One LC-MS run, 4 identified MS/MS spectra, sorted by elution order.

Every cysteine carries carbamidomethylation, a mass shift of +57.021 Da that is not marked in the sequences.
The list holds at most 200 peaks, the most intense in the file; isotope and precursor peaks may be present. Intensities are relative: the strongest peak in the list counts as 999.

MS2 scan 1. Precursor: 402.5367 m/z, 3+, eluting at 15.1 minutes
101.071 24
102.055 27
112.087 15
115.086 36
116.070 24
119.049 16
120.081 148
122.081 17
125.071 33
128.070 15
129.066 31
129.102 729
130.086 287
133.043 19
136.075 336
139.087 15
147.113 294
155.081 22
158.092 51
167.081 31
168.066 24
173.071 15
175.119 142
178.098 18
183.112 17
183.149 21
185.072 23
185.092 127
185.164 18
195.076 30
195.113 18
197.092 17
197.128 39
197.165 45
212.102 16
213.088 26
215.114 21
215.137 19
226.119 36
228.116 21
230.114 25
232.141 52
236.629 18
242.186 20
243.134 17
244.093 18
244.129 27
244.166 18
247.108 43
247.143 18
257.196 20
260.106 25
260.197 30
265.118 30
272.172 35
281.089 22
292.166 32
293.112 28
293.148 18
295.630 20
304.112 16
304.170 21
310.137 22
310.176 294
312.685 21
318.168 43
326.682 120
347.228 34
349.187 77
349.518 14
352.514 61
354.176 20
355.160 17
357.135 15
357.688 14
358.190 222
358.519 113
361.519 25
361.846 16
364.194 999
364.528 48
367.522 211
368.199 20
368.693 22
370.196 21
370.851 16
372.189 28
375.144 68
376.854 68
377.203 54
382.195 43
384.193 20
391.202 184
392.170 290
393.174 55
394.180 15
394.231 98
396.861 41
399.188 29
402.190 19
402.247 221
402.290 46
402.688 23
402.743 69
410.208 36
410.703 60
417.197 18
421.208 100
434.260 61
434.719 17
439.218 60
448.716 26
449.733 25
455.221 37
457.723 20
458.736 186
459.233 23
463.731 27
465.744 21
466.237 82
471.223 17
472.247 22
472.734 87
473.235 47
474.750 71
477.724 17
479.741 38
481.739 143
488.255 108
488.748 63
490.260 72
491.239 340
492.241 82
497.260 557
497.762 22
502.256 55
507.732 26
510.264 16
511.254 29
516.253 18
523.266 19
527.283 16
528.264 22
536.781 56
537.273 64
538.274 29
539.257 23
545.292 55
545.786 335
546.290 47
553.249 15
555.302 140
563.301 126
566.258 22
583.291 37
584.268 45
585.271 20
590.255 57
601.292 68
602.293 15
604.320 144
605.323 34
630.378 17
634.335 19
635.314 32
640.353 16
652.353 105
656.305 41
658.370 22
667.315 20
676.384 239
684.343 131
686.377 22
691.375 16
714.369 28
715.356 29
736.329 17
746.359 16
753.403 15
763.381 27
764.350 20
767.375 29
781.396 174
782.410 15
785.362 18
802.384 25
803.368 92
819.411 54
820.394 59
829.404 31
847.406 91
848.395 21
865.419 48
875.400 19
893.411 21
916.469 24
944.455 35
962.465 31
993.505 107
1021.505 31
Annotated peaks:
- imm(Q), 101.07
- imm(R-NH3), 112.09
- imm(C(cam)), 133.04
- y1-NH3, 158.09
- y1, 175.12
- y2-NH3, 215.11
- b2-H2O, 226.12
- b4-H2O^2, 228.12
- y2, 232.14
- b2, 244.13
- b3-H2O, 354.18
- b3-NH3, 355.16
- b3, 372.19
- y3-NH3, 375.14
- y3, 392.17
- y3+i, 393.17
- y3+2i, 394.18
- prec-NH3^3, 396.86
- b4-H2O, 455.22
- y8-H2O^2, 472.73
- y8-H2O^2+i, 473.24
- y8^2, 481.74
- y4, 491.24
- y4+i, 492.24
- b9-NH3^2, 507.73
- y9^2, 539.26
- b5-H2O, 584.27
- b5-H2O+i, 585.27
- y5, 604.32
- y5+i, 605.32
- b6, 715.36
- y8-H2O, 944.46
- y8, 962.47
Plausible peptides:
1. KDQTQ[Deamidated]IVCGR | 0.85
2. KDQ[Deamidated]TQIVCGR | 0.05
3. KDQTQIVCGR selected as M+1 | 0.05
Formula: C48H84N16O18S; Error: +1.0 ppm

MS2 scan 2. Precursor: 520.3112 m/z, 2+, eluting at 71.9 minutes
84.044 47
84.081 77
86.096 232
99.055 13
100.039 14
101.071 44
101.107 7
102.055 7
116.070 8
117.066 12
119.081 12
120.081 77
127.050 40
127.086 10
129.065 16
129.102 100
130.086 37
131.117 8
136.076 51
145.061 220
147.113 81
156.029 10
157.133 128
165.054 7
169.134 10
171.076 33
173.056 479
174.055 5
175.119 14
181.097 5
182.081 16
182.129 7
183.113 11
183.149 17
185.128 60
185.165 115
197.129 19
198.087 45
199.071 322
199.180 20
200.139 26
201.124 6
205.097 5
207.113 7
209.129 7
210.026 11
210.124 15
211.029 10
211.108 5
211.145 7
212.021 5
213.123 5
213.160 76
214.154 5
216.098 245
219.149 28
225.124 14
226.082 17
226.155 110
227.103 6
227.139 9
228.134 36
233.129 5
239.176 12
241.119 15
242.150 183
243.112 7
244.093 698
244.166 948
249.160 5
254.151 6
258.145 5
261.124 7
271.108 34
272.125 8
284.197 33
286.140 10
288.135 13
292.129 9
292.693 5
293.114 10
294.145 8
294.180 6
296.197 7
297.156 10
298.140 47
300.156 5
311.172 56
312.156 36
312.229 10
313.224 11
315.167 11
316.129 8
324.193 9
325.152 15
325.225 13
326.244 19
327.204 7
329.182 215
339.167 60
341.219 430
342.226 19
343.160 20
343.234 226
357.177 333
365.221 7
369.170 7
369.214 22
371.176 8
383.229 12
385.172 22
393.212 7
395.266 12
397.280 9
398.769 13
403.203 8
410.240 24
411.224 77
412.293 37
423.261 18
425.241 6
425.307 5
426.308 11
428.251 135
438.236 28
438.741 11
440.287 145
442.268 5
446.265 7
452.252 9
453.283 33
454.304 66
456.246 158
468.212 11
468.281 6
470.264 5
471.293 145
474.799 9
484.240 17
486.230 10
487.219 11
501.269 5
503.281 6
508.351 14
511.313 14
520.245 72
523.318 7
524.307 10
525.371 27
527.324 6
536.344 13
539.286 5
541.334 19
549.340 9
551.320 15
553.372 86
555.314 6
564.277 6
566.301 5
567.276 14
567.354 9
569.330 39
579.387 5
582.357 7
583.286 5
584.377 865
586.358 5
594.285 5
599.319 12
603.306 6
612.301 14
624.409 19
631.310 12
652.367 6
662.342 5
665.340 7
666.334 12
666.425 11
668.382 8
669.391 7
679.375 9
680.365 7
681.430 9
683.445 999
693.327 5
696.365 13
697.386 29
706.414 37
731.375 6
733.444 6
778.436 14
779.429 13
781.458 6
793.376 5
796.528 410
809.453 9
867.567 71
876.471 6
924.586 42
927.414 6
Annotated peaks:
- imm(Q-NH3), 84.04
- imm(K-NH3), 84.08
- imm(L/I), 86.10
- imm(Q), 101.07
- imm(K), 101.11
- int. GA, 129.07
- y1-H2O, 129.10
- y1-NH3, 130.09
- a2, 145.06
- y1, 147.11
- b2-NH3, 156.03
- int. AL-CO, 157.13
- int. VP-CO, 169.13
- b2, 173.06
- int. AL, 185.13
- int. LV-CO, 185.17
- int. VP, 197.13
- int. QV-CO, 200.14
- int. LV, 213.16
- int. LQ-CO, 214.15
- a3, 216.10
- b3-H2O, 226.08
- y2-H2O, 226.16
- y2-NH3, 227.14
- int. QV, 228.13
- int. LQ, 242.15
- b3, 244.09
- y2, 244.17
- int. ALV, 284.20
- y5^2, 292.69
- y3-H2O, 325.23
- int. LVL, 326.24
- a4, 329.18
- b4-H2O, 339.17
- int. VLQ, 341.22
- y3, 343.23
- b4, 357.18
- int. ALVL, 397.28
- y7^2, 398.77
- a5, 428.25
- b5-H2O, 438.24
- int. VLQV, 440.29
- y4-H2O, 453.28
- int. LVLQ, 454.30
- b5, 456.25
- y4, 471.29
- a6, 541.33
- b6-H2O, 551.32
- y5-NH3, 567.35
- b6, 569.33
- y5, 584.38
- y6-NH3, 666.43
- a7, 669.39
- b7-H2O, 679.38
- b7-NH3, 680.37
- y6, 683.45
- b7, 697.39
- b8-NH3, 779.43
- y7, 796.53
- y8, 867.57
- y9, 924.59
Plausible peptides:
1. N[Deamidated]GALVLQVPK | 0.99
Formula: C47H82N12O14; Error: +0.5 ppm

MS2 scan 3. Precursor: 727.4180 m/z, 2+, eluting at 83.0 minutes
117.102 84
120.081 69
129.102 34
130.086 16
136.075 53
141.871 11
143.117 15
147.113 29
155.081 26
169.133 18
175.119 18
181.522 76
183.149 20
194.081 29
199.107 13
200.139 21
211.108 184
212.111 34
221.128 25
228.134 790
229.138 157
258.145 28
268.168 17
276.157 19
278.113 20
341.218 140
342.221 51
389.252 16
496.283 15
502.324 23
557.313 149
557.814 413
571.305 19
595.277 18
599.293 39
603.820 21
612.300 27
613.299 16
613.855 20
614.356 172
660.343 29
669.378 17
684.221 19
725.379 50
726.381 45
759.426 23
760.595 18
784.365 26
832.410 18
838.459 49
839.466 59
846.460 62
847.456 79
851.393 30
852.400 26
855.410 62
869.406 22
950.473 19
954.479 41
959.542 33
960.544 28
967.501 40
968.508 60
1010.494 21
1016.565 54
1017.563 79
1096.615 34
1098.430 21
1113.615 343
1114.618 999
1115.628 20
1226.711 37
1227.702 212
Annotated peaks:
- y1-H2O, 129.10
- y1-NH3, 130.09
- y1, 147.11
- a2, 200.14
- b2-NH3, 211.11
- b2-NH3+i, 212.11
- b2, 228.13
- b2+i, 229.14
- y2-H2O, 258.15
- int. LPG, 268.17
- y2, 276.16
- b3, 341.22
- b3+i, 342.22
- y4, 502.32
- y10^2, 557.31
- int. PGLSQE, 612.30
- int. PGLSQE+i, 613.30
- y11^2, 613.86
- y6, 759.43
- y7, 846.46
- y8, 959.54
- y8+i, 960.54
- y9, 1016.57
- y10, 1113.62
- y11, 1226.71
Plausible peptides:
1. VQLPGLSQELLQ[Deamidated]K | 0.99
Formula: C65H112N16O21; Error: +1.8 ppm

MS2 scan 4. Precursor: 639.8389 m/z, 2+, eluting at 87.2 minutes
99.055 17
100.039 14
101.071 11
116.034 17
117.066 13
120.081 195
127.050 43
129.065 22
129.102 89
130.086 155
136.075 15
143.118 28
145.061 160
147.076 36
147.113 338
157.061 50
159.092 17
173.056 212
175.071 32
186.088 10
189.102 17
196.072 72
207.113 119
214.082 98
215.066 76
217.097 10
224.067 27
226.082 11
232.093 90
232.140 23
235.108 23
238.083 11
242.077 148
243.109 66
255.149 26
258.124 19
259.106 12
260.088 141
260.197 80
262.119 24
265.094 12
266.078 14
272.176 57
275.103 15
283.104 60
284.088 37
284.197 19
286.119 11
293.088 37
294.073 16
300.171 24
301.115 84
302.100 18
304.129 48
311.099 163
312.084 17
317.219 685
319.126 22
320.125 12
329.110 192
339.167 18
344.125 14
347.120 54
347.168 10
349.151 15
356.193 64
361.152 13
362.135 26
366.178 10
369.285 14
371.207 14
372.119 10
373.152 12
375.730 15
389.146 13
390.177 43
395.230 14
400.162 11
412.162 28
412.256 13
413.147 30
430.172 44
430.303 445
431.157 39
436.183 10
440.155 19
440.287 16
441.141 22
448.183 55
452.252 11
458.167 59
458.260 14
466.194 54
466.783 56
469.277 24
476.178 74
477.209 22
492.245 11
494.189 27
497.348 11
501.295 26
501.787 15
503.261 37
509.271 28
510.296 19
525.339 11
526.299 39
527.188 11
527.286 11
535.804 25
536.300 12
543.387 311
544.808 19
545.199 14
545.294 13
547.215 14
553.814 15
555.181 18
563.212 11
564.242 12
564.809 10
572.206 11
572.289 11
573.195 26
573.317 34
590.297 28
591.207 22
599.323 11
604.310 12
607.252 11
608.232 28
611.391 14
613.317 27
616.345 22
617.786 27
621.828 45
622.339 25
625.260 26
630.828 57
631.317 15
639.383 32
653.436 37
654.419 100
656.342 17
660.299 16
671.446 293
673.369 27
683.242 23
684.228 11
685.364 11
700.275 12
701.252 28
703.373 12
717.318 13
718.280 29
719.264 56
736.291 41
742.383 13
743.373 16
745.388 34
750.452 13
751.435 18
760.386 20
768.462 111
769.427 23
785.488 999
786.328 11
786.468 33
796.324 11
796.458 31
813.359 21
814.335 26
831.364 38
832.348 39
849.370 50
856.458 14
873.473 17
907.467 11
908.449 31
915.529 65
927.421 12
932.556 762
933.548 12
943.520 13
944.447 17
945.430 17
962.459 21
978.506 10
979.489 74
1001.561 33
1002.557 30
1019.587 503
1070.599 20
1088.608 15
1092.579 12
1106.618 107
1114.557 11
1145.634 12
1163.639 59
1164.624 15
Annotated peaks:
- imm(Q), 101.07
- imm(F), 120.08
- y1-H2O, 129.10
- y1-NH3, 130.09
- a2, 145.06
- int. SS-CO, 147.08
- y1, 147.11
- int. SS-H2O, 157.06
- b2, 173.06
- int. SS, 175.07
- int. SF-CO, 207.11
- int. SF-H2O, 217.10
- a3, 232.09
- int. SF, 235.11
- b3-H2O, 242.08
- int. NQ, 243.11
- b3, 260.09
- y2, 260.20
- int. FN, 262.12
- int. LLG, 284.20
- y3, 317.22
- a4, 319.13
- b4-H2O, 329.11
- b4, 347.12
- int. SFN, 349.15
- int. NQL, 356.19
- int. FNQ, 390.18
- int. QLLG, 412.26
- y4, 430.30
- int. SSFN, 436.18
- a5, 466.19
- y8^2, 466.78
- int. NQLL, 469.28
- b5-H2O, 476.18
- int. SFNQ, 477.21
- b5, 494.19
- y9-H2O^2, 501.30
- y9-NH3^2, 501.79
- int. FNQL, 503.26
- y9^2, 510.30
- y5, 543.39
- y10-H2O^2, 544.81
- y10^2, 553.81
- y11-H2O^2, 573.32
- b6-NH3, 591.21
- b6, 608.23
- prec-H2O^2, 630.83
- y6-NH3, 654.42
- y6, 671.45
- b7-H2O, 718.28
- b7-NH3, 719.26
- b7, 736.29
- y7-NH3, 768.46
- y7, 785.49
- b8-H2O, 831.36
- b8-NH3, 832.35
- b8, 849.37
- y8-NH3, 915.53
- y8, 932.56
- b9-H2O, 944.45
- b9-NH3, 945.43
- b9, 962.46
- y9, 1019.59
- y10-H2O, 1088.61
- y10, 1106.62
- b11-H2O, 1114.56
- y11-H2O, 1145.63
- y11, 1163.64
Plausible peptides:
1. N[Deamidated]GSSFNQLLGIK | 0.99
Formula: C56H91N15O19; Error: +1.3 ppm

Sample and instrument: The sample was taken from Lathyrus oleraceus. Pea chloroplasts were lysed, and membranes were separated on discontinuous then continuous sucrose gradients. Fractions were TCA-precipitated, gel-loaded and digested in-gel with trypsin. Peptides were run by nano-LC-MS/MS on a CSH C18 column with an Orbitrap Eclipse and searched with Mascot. Experimental condition: material: chloroplast membrane fraction; extract: sucrose gradient membrane fraction, in-gel tryptic digest. Protein digestion was performed with trypsin. Spectra from Orbitrap Eclipse.